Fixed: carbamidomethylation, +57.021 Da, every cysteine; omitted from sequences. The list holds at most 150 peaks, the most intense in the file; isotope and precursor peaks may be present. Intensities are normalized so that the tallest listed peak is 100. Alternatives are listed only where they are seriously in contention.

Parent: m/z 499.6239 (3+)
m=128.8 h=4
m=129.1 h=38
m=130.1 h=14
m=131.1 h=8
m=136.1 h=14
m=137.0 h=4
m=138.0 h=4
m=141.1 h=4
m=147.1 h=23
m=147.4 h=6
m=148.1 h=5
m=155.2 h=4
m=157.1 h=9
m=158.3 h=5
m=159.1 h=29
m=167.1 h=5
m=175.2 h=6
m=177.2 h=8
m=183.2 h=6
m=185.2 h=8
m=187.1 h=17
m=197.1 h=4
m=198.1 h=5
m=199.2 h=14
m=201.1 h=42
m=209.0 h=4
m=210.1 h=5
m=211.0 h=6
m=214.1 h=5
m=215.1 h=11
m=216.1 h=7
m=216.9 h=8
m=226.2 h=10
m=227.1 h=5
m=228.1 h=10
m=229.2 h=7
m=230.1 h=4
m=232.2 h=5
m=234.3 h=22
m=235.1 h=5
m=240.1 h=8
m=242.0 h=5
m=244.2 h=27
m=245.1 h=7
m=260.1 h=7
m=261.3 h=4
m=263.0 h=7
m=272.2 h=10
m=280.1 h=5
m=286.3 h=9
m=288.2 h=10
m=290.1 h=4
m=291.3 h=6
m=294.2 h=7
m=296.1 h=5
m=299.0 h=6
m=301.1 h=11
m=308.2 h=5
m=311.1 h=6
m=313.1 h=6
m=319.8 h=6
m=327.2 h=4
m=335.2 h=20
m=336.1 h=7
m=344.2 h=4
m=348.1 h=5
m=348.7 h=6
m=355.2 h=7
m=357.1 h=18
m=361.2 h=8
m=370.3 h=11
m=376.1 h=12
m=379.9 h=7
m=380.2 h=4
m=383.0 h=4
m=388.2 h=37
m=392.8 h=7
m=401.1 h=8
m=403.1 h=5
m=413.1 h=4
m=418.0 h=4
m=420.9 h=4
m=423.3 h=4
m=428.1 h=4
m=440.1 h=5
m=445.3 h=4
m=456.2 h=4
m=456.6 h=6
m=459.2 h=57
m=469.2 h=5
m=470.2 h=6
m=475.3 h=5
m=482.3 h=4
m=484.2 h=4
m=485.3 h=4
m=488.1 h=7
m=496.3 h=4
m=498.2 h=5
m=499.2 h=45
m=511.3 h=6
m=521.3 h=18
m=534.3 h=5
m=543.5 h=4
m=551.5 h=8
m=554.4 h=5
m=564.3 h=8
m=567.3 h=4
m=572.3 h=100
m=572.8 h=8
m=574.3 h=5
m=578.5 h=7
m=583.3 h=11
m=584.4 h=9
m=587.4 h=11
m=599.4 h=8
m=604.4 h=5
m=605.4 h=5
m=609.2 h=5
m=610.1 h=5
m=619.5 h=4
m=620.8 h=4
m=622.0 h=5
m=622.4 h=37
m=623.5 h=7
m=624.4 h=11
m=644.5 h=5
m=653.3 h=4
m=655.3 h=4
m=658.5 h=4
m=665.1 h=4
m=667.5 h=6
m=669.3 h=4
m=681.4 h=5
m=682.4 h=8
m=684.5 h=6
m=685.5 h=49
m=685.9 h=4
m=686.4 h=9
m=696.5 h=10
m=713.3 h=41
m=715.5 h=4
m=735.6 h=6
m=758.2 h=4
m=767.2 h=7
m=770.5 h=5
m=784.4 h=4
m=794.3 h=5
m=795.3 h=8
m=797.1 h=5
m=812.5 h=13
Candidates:
1. DLKLENVLLASGPK, 0.99
Modifications: none
Chemical formula: C67H117N17O21
Share of listed intensity explained: 33%
Backbone bonds with an ion: 10 of 13
Residues the ladder does not order: D1-K3, E5-N6
Peaks accounted for: 129.1 is y1-18; 147.1 is y1; 201.1 is a2; 226.2 is y2-18; 244.2 is y2; 301.1 is y3; 357.1 is b3; 388.2 is y4; 459.2 is y5; 470.2 is b4; 572.3 is y6; 685.5 is y7; 713.3 is b6; 784.4 is y8; 812.5 is b7

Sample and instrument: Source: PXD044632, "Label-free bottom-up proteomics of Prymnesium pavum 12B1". The origin of the sample is Prymnesium parvum. The sample: strain: 12B1; material: lyophilized cell pellet; extract: tryptic peptides (urea/SDS lysate). Protein cleavage by trypsin. Peptides were fragmented with HCD and the spectra were recorded on Orbitrap Fusion. Fragment m/z values are accurate only to about 0.5.